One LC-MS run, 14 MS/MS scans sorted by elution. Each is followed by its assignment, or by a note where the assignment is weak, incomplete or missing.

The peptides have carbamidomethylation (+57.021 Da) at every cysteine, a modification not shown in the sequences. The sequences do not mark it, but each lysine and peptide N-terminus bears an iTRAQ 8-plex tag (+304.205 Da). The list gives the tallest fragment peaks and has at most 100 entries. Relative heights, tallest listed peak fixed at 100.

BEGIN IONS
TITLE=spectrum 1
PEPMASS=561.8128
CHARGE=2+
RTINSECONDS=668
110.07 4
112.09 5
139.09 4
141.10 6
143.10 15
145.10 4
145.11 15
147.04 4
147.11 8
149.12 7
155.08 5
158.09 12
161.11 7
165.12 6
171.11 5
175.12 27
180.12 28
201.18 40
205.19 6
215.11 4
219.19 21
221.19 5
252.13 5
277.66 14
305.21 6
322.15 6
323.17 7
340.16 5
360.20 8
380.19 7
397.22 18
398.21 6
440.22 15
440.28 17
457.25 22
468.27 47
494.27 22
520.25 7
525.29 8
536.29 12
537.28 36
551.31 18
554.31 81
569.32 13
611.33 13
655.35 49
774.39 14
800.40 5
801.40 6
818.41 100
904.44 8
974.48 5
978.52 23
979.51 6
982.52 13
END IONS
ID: YTPPGAGR
Confidence: 0.80
Peak identities: R-NH3 immonium (112.09), internal PG (155.08), y1-NH3 (158.09), y1 (175.12), y2-NH3 (215.11), internal PPG (252.13), y6^2 (277.66), tag ion (305.21), internal PPGA (323.17), y4 (360.20), internal PPGAG (380.19), y5-NH3 (440.22), a1 (440.28), y5 (457.25), b1 (468.27), y6-NH3 (537.28), b2-H2O (551.31), y6 (554.31), b2 (569.32), y7 (655.35)

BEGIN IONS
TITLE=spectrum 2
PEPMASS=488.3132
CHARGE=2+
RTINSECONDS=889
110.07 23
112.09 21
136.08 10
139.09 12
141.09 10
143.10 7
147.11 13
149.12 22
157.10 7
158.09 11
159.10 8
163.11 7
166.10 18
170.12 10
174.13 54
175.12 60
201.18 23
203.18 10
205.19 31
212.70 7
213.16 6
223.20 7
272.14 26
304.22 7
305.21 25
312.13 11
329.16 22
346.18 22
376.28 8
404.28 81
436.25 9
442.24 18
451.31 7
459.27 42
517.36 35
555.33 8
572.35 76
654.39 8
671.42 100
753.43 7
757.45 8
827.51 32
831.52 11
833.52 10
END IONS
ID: not identified

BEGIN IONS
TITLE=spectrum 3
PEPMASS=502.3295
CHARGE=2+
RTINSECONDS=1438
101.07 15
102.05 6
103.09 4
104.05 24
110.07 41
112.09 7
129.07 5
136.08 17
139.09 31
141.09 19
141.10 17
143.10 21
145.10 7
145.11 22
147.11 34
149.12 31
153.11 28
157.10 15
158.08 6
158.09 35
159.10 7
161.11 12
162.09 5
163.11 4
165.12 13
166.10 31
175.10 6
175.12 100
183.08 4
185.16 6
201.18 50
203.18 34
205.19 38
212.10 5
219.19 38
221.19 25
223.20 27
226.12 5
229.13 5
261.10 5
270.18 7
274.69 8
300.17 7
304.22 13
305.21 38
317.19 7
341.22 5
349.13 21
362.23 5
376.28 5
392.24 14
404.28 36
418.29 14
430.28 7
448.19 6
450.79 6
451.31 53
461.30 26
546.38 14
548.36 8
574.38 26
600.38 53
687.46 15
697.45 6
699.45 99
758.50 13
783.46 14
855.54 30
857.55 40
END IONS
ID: VGLIAAR
Confidence: 0.80
Peak identities: R-NH3 immonium (112.09), y1-NH3 (158.09), y1 (175.12), y2-NH3 (229.13), y3-NH3 (300.17), y3 (317.19), a1 (376.28), b1 (404.28), y4 (430.28), b2 (461.30), a3 (546.38), b3 (574.38), y6 (600.38), b4 (687.46), b5 (758.50)

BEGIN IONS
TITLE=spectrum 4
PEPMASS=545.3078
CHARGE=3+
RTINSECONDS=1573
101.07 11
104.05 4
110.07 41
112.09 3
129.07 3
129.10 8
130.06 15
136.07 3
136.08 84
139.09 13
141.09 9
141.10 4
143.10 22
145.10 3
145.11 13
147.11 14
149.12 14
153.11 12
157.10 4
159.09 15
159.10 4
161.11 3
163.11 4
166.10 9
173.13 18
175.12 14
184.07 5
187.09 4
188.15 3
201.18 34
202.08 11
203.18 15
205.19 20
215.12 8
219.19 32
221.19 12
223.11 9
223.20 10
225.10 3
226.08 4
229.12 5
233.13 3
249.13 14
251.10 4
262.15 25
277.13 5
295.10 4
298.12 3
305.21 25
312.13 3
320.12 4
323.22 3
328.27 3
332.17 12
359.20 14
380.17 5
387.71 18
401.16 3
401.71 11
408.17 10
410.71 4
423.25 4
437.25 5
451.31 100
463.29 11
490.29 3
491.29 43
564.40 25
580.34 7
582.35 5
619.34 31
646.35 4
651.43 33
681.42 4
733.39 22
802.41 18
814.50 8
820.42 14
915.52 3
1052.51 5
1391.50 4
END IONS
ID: WQNSYSIK
Confidence: 0.98
Matched intensity: 40%; Backbone bonds with an ion: 7 of 7; Residues whose order the peaks leave open: none
Peak identities: Q immonium (101.07), Y immonium (136.08), W immonium (159.09), y1 (451.31), a1 (463.29), b1 (491.29), y2 (564.40), b2 (619.34), y3 (651.43), b3 (733.39), b4-H2O (802.41), y4 (814.50), b4 (820.42), b6-H2O (1052.51)

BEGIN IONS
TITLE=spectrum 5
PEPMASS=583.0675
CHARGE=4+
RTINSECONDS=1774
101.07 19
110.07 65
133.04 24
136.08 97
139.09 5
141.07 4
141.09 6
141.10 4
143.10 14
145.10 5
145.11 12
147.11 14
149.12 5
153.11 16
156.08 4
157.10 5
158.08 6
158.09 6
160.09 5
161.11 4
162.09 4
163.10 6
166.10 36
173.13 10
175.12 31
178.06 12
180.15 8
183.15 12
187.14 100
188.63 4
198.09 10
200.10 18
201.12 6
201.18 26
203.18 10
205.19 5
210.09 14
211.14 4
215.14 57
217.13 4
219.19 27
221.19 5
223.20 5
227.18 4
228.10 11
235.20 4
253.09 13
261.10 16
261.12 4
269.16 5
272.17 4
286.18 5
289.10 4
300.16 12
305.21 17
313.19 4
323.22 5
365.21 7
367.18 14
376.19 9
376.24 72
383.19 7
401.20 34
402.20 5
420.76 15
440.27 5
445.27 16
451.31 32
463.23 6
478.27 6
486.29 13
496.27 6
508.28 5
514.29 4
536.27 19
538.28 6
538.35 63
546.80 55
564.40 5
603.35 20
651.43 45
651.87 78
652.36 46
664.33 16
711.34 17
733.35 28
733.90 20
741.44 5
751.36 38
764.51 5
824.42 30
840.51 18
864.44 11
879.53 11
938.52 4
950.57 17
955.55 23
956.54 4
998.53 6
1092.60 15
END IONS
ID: unknown

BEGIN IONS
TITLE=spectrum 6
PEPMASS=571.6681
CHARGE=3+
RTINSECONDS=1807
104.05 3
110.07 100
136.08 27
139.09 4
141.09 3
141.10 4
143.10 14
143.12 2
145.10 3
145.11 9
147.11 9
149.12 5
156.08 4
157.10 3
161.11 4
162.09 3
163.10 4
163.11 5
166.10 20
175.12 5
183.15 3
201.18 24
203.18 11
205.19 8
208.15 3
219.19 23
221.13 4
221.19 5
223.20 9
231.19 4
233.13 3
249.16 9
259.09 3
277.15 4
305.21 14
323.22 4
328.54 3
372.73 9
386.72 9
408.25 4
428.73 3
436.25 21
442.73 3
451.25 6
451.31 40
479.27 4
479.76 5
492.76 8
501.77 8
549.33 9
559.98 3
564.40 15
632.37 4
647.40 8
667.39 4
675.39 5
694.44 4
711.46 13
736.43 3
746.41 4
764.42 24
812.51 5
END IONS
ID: MLTNHTFIK
Confidence: 0.95
Matched intensity: 49%; Backbone bonds with an ion: 7 of 8; Residues whose order the peaks leave open: T3-N4
Peak identities: M immonium (104.05), H immonium (110.07), tag ion (305.21), a1 (408.25), b1 (436.25), b5-NH3^2 (442.73), b5^2 (451.25), y1 (451.31), b6-H2O^2 (492.76), b6^2 (501.77), b2 (549.33), y2 (564.40), b3-H2O (632.37), y3-NH3 (694.44), y3 (711.46), a4 (736.43), b4-H2O (746.41), b4 (764.42), y4 (812.51)

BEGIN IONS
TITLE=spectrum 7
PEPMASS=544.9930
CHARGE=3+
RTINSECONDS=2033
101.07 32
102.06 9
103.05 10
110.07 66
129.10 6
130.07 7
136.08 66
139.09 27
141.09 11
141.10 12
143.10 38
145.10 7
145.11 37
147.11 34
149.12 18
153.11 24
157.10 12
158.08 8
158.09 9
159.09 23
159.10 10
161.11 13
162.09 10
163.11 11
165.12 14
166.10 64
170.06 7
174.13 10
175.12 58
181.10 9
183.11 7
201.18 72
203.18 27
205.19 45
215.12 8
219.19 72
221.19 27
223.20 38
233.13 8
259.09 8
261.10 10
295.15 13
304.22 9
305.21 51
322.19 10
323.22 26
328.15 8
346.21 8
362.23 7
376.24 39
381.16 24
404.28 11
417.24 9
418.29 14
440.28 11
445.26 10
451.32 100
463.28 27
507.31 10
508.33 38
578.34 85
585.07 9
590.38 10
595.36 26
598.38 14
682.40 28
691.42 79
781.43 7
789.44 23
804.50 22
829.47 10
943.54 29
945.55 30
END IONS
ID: TTALIFSSGK
Confidence: 0.90
Matched intensity: 22%; Backbone bonds with an ion: 8 of 9; Residues whose order the peaks leave open: T1-T2
Peak identities: y1 (451.32), b2 (507.31), y2 (508.33), b3 (578.34), y3 (595.36), y4 (682.40), b4 (691.42), b5 (804.50), y5 (829.47)

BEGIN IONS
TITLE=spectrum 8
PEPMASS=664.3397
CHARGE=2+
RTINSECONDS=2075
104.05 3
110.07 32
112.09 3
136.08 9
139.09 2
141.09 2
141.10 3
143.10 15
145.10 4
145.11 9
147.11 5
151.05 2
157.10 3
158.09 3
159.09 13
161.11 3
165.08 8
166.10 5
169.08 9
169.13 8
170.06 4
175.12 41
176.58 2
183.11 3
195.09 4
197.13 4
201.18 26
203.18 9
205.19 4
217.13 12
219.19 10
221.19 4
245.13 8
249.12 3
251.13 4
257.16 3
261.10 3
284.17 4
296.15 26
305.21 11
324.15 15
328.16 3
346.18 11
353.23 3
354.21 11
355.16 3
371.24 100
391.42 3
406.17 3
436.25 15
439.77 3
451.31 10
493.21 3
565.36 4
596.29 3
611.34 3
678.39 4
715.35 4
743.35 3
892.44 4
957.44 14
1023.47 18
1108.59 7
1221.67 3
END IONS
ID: MCFVDPVR
Confidence: 0.45
Peak identities: M immonium (104.05), R-NH3 immonium (112.09), y1-NH3 (158.09), y1 (175.12), y2-NH3 (257.16), y3-H2O (353.23), y3-NH3 (354.21), y3 (371.24), b1 (436.25), b2 (596.29), a3 (715.35), b3 (743.35), y7 (892.44), b5 (957.44)

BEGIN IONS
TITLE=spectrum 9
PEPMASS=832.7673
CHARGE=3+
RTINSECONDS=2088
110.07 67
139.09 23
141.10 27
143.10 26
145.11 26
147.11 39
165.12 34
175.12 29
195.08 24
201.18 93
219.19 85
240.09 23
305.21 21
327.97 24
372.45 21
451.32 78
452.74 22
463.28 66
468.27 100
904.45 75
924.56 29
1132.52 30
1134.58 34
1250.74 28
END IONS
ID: unidentified

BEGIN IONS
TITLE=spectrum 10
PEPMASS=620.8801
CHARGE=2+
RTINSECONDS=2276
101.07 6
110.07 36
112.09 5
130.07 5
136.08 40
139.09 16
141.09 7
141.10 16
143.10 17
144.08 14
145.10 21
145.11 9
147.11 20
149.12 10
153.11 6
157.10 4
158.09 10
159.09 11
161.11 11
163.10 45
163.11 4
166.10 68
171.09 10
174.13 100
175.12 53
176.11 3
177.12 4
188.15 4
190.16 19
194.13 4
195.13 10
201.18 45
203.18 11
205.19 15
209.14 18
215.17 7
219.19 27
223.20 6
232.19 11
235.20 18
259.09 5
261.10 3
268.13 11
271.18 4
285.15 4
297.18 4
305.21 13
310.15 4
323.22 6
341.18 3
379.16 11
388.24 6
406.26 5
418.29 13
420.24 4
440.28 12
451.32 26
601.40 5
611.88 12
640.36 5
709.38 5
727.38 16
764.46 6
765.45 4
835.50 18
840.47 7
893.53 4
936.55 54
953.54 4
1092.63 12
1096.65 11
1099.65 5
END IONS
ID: TAYSLILR
Confidence: 0.85
Matched intensity: 20%; Backbone bonds with an ion: 7 of 7; Protein match: Peptide transporter 2 (PepT2, A0A649UIX0); Residues whose order the peaks leave open: none
Peak identities: R-NH3 immonium (112.09), Y immonium (136.08), y1-NH3 (158.09), y1 (175.12), y2-NH3 (271.18), tag ion (305.21), b1 (406.26), y5 (601.40), p-H2O^2 (611.88), b3 (640.36), b4-H2O (709.38), b4 (727.38), y6 (764.46), y7 (835.50), b5 (840.47), b6 (953.54)

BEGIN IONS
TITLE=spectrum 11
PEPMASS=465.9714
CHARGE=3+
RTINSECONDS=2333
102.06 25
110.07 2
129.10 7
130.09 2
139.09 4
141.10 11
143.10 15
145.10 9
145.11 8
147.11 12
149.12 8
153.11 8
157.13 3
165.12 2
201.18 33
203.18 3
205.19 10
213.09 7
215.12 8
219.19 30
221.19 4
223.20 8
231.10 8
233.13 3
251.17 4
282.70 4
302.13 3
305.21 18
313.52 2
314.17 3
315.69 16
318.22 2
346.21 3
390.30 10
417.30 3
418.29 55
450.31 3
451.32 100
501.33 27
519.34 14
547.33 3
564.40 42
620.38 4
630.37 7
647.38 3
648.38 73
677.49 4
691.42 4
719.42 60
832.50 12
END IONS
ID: ITEALLK
Confidence: 0.45
Other possibilities: ITEALIK (0.45)
I/L variants: identical fragment masses.
Peak identities, taking the likeliest candidate: E immonium (102.06), internal TE-H2O (213.09), internal TE (231.10), y2^2 (282.70), internal TEA (302.13), tag ion (305.21), a1 (390.30), b1 (418.29), y1 (451.32), b2-H2O (501.33), b2 (519.34), y2 (564.40), b3-H2O (630.37), b3 (648.38), y3 (677.49), a4 (691.42), b4 (719.42), b5 (832.50)

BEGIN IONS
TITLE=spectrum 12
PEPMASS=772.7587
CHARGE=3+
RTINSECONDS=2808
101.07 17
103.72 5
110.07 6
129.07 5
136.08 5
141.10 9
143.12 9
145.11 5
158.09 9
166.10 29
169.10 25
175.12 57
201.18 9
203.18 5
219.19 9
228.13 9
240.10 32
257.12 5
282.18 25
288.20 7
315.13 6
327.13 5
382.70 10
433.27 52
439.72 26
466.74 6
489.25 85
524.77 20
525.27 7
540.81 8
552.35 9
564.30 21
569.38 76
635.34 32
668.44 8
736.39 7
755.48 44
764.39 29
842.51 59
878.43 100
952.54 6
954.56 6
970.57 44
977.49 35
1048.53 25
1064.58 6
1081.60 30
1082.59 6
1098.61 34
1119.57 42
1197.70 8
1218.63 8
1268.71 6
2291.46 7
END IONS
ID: unidentified

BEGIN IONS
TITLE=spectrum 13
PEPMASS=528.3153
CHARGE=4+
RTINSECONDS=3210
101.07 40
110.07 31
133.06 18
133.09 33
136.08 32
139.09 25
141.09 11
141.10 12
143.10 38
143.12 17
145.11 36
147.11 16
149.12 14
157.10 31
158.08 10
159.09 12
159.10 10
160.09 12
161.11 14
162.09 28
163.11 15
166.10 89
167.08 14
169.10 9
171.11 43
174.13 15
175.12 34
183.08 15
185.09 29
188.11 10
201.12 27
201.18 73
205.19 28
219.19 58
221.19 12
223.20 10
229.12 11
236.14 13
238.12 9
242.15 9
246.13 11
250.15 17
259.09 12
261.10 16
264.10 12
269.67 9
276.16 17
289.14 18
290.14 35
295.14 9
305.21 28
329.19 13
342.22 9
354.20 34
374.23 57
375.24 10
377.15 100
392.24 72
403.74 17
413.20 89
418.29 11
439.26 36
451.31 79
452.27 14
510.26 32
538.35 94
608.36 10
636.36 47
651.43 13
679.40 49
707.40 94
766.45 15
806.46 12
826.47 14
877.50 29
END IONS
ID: not identified

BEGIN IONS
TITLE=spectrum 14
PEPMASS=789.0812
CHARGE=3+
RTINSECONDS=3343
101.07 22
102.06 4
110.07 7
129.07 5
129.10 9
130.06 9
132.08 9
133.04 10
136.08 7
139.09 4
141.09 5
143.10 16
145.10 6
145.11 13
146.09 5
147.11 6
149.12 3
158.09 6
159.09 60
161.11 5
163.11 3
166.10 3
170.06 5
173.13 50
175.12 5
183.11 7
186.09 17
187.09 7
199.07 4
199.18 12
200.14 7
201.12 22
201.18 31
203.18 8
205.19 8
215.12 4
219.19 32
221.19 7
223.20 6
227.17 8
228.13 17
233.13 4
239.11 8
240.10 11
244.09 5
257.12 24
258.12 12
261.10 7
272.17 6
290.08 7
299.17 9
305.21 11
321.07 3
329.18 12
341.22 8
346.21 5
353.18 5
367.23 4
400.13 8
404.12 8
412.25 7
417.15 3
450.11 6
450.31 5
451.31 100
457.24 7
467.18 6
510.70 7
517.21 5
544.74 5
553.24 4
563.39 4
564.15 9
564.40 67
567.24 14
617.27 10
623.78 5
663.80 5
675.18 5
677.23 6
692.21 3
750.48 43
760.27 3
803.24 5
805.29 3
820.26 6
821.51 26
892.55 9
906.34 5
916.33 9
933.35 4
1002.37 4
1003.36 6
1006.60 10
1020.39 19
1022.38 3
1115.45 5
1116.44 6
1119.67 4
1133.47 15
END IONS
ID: no reliable match

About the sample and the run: Protein cleavage by trypsin. MS/MS acquired on Q Exactive.